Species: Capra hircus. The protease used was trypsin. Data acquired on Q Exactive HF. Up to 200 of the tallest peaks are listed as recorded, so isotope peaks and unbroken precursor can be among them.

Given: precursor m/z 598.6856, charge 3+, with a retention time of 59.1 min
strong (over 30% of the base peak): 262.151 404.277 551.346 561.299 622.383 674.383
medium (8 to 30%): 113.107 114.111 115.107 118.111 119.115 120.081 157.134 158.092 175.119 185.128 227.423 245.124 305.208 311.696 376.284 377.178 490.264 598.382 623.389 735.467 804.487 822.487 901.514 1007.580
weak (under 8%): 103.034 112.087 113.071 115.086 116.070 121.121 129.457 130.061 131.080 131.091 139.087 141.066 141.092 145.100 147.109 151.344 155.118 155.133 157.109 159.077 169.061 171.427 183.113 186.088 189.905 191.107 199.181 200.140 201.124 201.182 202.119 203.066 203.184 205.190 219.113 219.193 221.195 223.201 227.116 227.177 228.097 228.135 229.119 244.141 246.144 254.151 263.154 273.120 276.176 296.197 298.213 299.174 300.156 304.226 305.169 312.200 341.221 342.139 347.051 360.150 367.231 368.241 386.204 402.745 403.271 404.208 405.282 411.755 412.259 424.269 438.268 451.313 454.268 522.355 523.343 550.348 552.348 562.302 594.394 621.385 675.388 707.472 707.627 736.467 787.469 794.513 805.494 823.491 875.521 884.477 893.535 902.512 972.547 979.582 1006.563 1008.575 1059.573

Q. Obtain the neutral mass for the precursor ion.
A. The m/z less the proton mass (1.00728), all multiplied by 3, is 1793.035 Da.

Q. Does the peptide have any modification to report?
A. Yes. On the peptide: an iTRAQ 8-plex tag on the N-terminus.

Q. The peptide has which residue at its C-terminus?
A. Arginine [R].

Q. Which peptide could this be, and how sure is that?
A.
1. (itraq8)-VFALSANLIAIDSR: 99%

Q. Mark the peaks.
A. 112.087 imm R-NH3; 113.107 tag reporter; 114.111 tag reporter; 115.107 tag reporter; 118.111 tag reporter; 119.115 tag reporter; 121.121 tag reporter; 131.080 SA-CO internal; 141.066 SA-H2O internal; 157.109 y1-H2O; 157.134 AL-CO internal; 158.092 y1-NH3; 159.077 SA internal; 175.119 y1; 183.113 LS-H2O internal; 185.128 AL internal; 186.088 AN internal; 199.181 LI-CO internal; 200.140 NL-CO internal; 201.124 LS internal; 203.066 DS internal; 219.113 FA internal; 227.177 LI internal; 228.135 NL internal; 229.119 ID internal; 244.141 y2-H2O; 245.124 y2-NH3; 262.151 y2; 263.154 y2 isotope; 273.120 SAN internal; 298.213 LIA internal; 299.174 ANL internal; 300.156 AID internal; 341.221 NLI internal; 360.150 y3-NH3; 376.284 a1; 377.178 y3; 386.204 LSAN internal; 404.277 b1; 405.282 b1 isotope; 412.259 ANLI internal; 490.264 y4; 551.346 b2; 552.348 b2 isotope; 561.299 y5; 562.302 y5 isotope; 594.394 a3; 622.383 b3; 623.389 b3 isotope; 674.383 y6; 675.388 y6 isotope; 707.472 a4; 735.467 b4; 736.467 b4 isotope; 787.469 y7; 794.513 a5; 804.487 b5-H2O; 805.494 b5-H2O isotope; 822.487 b5; 823.491 b5 isotope; 875.521 b6-H2O; 884.477 y8-NH3; 893.535 b6; 901.514 y8; 902.512 y8 isotope; 972.547 y9; 979.582 a7; 1007.580 b7; 1008.575 b7 isotope; 1059.573 y10

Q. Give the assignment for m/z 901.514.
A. At m/z 901.514 the ion is y8, which denotes the last 8 residues (NLIAIDSR), charge 1+.

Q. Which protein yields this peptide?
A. Complement C3 (C3, A0A452DX18), residues 1086 to 1099 (other genes whose proteins hold it: 1).